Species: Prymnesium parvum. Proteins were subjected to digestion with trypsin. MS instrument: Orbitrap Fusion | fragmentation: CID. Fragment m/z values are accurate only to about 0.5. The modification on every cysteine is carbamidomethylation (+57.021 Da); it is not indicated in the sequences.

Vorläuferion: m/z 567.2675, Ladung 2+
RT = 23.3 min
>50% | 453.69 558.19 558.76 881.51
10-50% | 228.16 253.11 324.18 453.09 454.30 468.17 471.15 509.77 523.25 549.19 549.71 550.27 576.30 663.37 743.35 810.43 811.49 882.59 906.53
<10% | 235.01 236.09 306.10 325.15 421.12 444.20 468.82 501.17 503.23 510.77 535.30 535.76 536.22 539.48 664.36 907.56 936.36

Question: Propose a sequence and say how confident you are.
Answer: DHAFSTATGAR - 99%

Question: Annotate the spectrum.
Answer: {"576.30": "y6", "663.37": "y7", "810.43": "y8", "881.51": "y9", "509.77": "y10++", "253.11": "b2", "324.18": "b3", "471.15": "b4", "228.16": "y2-H2O", "235.01": "b2-H2O", "236.09": "b2-NH3", "306.10": "b3-H2O", "453.09": "b4-H2O", "558.76": "prec-H2O++", "664.36": "y7 iso1", "811.49": "y8 iso1", "882.59": "y9 iso1"}

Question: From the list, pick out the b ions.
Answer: b2, b3 and b4.